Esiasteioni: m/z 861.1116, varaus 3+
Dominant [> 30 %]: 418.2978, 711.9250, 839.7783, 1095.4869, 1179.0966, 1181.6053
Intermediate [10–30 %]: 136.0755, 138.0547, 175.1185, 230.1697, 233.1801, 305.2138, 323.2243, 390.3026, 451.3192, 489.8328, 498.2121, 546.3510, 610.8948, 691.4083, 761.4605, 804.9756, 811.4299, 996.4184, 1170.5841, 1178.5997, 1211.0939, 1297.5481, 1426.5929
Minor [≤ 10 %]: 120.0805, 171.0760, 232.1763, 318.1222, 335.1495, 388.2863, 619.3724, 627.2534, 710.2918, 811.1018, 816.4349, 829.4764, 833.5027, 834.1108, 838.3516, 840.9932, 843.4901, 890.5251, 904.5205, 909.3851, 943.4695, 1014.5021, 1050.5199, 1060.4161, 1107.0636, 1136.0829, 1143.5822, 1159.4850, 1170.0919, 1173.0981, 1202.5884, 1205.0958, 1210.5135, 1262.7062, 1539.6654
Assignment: (+304.21)-IQK(+304.21)LESDVSAQM(+15.99)EYC(+57.02)R (prob. 99%)
Modified residues: a TMTpro tag on the N-terminus, a TMTpro tag on K3, oxidation on M12 and carbamidomethylation on C15; Formula: C97[13C]14H183N25[15N]4O36S2; Calculated monoisotopic mass: 2580.3173 Da; Precursor mass error: -1.7 ppm; Cleavages seen: 12 of 15; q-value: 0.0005; Source protein: Fibrinogen beta chain (FGB, P02675); Location: 209-224; Neutral mass: 2580.313 Da; Order taken from the database: L4-E5, S6-D7, A10-Q11
Peak annotations:
136.0755 Y immonium
175.1185 y1
305.2138 tag ion
318.1222 y2-NH3
335.1495 y2
390.3026 a1
418.2978 b1
489.8328 b3^2+
498.2121 y3
546.3510 b2
610.8948 b5^2+
627.2534 y4
710.2918 y5-CH4SO
711.9250 b7^2+
761.4605 b8^2+
804.9756 b9^2+
838.3516 y6-CH4SO
839.7783 precursor-CH4SO^3+
904.5205 b11^2+
909.3851 y7-CH4SO
996.4184 y8-CH4SO
1060.4161 y8
1095.4869 y9-CH4SO
1159.4850 y9
1210.5135 y10-CH4SO
1297.5481 y11-CH4SO
1426.5929 y12-CH4SO
1539.6654 y13-CH4SO

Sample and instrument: Sample species: Homo sapiens. Digestion: trypsin. Instrument: Orbitrap Exploris 480; fragmentation: HCD.